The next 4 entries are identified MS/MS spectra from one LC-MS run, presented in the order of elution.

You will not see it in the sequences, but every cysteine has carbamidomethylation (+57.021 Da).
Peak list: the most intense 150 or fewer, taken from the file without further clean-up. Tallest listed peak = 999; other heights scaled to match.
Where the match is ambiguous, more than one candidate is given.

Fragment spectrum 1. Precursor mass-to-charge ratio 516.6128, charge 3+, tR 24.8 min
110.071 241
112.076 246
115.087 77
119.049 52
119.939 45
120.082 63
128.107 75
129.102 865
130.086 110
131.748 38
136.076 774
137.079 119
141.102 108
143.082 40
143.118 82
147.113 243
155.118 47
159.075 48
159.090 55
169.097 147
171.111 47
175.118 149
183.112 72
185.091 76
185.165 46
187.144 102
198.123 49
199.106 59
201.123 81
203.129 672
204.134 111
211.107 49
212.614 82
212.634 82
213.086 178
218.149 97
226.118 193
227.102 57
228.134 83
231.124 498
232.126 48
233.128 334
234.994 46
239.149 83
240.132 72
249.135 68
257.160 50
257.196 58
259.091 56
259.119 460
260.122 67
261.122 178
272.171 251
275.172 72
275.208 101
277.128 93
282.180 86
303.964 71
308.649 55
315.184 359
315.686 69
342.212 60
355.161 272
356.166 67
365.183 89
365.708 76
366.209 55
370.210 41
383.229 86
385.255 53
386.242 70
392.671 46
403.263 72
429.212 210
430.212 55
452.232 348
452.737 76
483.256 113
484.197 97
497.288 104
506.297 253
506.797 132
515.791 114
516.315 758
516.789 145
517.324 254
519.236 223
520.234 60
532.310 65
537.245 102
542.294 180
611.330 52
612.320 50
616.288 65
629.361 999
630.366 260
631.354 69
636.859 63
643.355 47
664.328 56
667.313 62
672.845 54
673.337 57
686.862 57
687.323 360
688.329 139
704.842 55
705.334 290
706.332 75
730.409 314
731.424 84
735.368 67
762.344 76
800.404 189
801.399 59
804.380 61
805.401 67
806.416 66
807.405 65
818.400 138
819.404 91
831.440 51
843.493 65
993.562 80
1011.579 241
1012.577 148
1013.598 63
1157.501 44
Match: [Acetyl]-PHPYPALTPEQKK (0.99)
Elemental formula: C72H110N18O20
Cleavages seen: 9 of 12
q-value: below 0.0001
Residues the ladder does not order: P1-H2, P3-Y4, P5-A6
Fragment matches: immonium H 110.071 | a1 112.076 | y1-H2O 129.102 | y1-NH3 130.086 | immonium Y 136.076 | immonium Y isotope 137.079 | internal PA-CO 141.102 | y1 147.113 | internal PA 169.097 | internal TP-CO 171.111 | internal TP 199.106 | internal PE 227.102 | internal PY-CO 233.128 | a2 249.135 | internal QK 257.160 | y2-H2O 257.196 | b2-H2O 259.119 | b2-H2O isotope 260.122 | internal PY 261.122 | y2 275.208 | b2 277.128 | internal PAL 282.180 | b5-H2O 2+ 308.649 | y5 2+ 315.184 | y5 2+ isotope 315.686 | internal PEQ 355.161 | internal PEQ isotope 356.166 | y6 2+ 365.708 | y6 2+ isotope 366.209 | internal PALT 383.229 | y3-H2O 385.255 | y3-NH3 386.242 | y3 403.263 | internal PYPA 429.212 | internal PYPA isotope 430.212 | internal PEQK 483.256 | y9-H2O 2+ 497.288 | y9 2+ 506.297 | y9 2+ isotope 506.797 | b4-H2O 519.236 | b4-H2O isotope 520.234 | y4 532.310 | b4 537.245 | internal PYPAL 542.294 | b5-H2O 616.288 | y5 629.361 | y5 isotope 630.366 | b6-H2O 687.323 | b6-H2O isotope 688.329 | b6 705.334 | b6 isotope 706.332 | y6 730.409 | b7-H2O 800.404 | y7 843.493 | y9 1011.579 | y9 isotope 1012.577

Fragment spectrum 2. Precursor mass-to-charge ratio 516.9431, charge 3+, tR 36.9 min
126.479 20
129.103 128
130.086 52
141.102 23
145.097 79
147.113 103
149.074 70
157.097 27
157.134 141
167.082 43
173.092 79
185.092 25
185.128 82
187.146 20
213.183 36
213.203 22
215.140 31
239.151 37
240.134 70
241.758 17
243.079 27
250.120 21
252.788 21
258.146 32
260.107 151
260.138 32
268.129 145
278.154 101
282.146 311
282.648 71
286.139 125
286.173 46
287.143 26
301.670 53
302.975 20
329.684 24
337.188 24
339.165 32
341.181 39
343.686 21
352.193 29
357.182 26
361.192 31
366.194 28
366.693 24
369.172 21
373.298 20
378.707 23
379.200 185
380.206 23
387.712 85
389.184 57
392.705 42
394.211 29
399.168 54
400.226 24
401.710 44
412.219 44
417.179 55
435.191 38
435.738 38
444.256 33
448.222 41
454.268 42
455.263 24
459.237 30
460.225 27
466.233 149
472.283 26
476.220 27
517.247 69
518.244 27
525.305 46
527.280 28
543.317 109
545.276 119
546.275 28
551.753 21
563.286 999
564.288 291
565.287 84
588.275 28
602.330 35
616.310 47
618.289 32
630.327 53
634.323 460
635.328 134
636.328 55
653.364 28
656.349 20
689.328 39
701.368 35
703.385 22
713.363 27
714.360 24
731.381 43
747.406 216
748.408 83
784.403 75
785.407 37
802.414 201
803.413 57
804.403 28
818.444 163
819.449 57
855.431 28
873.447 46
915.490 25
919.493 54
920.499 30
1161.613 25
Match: MQKEITALAPSTMK (0.99)
Elemental formula: C66H117N17O21S2
Cleavages seen: 11 of 13
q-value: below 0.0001
Residues the ladder does not order: M1-Q2, E4-I5
Fragment matches: y1-H2O 129.103 | y1-NH3 130.086 | internal TA-CO 145.097 | y1 147.113 | internal PS-CO 157.097 | internal AL-CO 157.134 | internal PS-H2O 167.082 | internal TA 173.092 | internal PS 185.092 | internal AL 185.128 | internal IT-CO 187.146 | internal IT 215.140 | internal KE-H2O 240.134 | b2-NH3 243.079 | b4-H2O 2+ 250.120 | internal KE 258.146 | b2 260.107 | internal PST-H2O 268.129 | y2 278.154 | y5 2+ 282.146 | y5 2+ isotope 282.648 | internal PST 286.139 | internal PST isotope 287.143 | b6-H2O 2+ 357.182 | y3-H2O 361.192 | b6 2+ 366.194 | b6 2+ isotope 366.693 | y3 379.200 | y3 isotope 380.206 | b7-H2O 2+ 392.705 | b7 2+ 401.710 | internal PSTM 417.179 | y4-H2O 448.222 | y4 466.233 | y5-H2O 545.276 | y5-H2O isotope 546.275 | y5 563.286 | y5 isotope 564.288 | y5 2nd isotope 565.287 | a5 602.330 | y6-H2O 616.310 | b5 630.327 | y6 634.323 | y6 isotope 635.328 | y6 2nd isotope 636.328 | a6 703.385 | b6-H2O 713.363 | b6-H2O isotope 714.360 | b6 731.381 | y7 747.406 | y7 isotope 748.408 | b7-H2O 784.403 | b7-H2O isotope 785.407 | b7 802.414 | b7 isotope 803.413 | y8 818.444 | y8 isotope 819.449 | b8 915.490 | y9 919.493 | y9 isotope 920.499 | y11 1161.613

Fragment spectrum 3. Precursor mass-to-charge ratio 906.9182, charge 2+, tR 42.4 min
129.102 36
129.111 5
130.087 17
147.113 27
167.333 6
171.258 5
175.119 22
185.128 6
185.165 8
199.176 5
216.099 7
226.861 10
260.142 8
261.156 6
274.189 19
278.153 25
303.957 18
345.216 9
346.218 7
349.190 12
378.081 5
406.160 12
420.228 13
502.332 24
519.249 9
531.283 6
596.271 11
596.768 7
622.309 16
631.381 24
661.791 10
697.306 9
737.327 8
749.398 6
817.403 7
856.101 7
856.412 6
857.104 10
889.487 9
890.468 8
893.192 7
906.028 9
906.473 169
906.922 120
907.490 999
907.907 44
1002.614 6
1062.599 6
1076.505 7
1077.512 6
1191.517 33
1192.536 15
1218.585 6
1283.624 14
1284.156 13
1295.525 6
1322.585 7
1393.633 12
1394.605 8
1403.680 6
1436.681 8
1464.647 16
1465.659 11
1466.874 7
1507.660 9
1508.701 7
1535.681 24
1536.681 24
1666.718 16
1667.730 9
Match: LAEQAERYDDMAAAMK (0.99)
Elemental formula: C75H121N21O27S2
Cleavages seen: 8 of 15
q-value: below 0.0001
Residues the ladder does not order: L1-A2, E3-D9
Fragment matches: y1-H2O 129.102 | y1-NH3 130.087 | y1 147.113 | b2 185.128 | y2-H2O 260.142 | y2 278.153 | y3 349.190 | y4 420.228 | b10 2+ 596.271 | b10 2+ isotope 596.768 | y6 622.309 | b11 2+ 661.791 | b12 2+ 697.306 | y7 737.327 | precursor 2+ 906.922 | b9 1076.505 | b9 isotope 1077.512 | b10 1191.517 | b11 1322.585 | b13 1464.647 | b13 isotope 1465.659 | b14 1535.681 | b14 isotope 1536.681 | b15 1666.718 | b15 isotope 1667.730

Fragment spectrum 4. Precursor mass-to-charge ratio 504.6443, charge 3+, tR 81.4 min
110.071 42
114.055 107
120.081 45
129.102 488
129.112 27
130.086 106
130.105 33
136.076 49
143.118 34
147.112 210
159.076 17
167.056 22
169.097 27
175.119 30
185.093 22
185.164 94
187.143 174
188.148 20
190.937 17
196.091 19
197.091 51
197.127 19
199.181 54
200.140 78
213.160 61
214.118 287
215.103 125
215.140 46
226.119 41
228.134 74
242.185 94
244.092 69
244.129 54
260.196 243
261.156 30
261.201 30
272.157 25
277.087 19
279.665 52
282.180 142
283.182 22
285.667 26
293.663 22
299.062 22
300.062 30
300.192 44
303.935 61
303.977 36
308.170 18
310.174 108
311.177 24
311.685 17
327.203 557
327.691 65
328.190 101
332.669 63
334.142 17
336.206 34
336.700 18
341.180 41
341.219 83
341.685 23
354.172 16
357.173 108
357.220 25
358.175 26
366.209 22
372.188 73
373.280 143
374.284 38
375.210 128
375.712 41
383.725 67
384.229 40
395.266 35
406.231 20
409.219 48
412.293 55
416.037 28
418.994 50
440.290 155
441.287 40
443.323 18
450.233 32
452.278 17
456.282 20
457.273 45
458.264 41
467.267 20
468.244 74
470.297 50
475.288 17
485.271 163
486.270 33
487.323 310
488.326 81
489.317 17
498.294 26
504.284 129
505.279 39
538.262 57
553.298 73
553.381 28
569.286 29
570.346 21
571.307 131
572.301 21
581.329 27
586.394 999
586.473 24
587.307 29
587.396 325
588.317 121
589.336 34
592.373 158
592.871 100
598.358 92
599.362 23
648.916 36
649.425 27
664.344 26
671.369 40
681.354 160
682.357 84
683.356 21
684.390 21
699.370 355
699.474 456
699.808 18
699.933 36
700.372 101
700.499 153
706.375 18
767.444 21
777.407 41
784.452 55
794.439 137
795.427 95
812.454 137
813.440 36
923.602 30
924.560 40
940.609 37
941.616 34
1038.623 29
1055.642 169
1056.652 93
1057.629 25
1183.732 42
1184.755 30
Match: [Acetyl]-ATLKDQLIVDLLK (0.90)
Elemental formula: C69H122N16O21
Cleavages seen: 10 of 12
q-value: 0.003
Residues the ladder does not order: I8-D10
Fragment matches: b1 114.055 | y1-H2O 129.102 | y1-NH3 130.086 | y1-H2O isotope 130.105 | y1 147.112 | y3 2+ 187.143 | b2-H2O 197.091 | b2 215.103 | y2-H2O 242.185 | y2 260.196 | y2 isotope 261.201 | a3 300.192 | b3-H2O 310.174 | b3-H2O isotope 311.177 | b3 328.190 | b6-H2O 2+ 341.180 | b6-H2O 2+ isotope 341.685 | internal KDQ 372.188 | y3 373.280 | y3 isotope 374.284 | b4 456.282 | internal TLKD 458.264 | y4-H2O 470.297 | internal LKDQ 485.271 | internal LKDQ isotope 486.270 | b5-H2O 553.298 | y5-NH3 570.346 | b5 571.307 | a6 671.369 | b6-H2O 681.354 | b6-H2O isotope 682.357 | b6-H2O 2nd isotope 683.356 | b6 699.370 | y12 2+ 699.933 | a7 784.452 | b7-H2O 794.439 | b7-NH3 795.427 | b7 812.454 | y8-H2O 923.602 | y8-NH3 924.560 | y9-H2O 1038.623

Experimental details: This one is from Mus musculus. The study examines brain proteome changes in a creatine transporter (Slc6a8) knockout mouse model of creatine transporter deficiency and the effect of intranasal dodecyl creatine ester treatment. Label-free proteomics was done on cortex, hippocampus, cerebellum, brain stem and muscle from wild-type, vehicle-treated knockout and treated knockout mice (8 per group). This run set holds vehicle-treated knockout and wild-type mice. Digestion enzyme: trypsin. Spectra were recorded on Q Exactive HF using HCD fragmentation.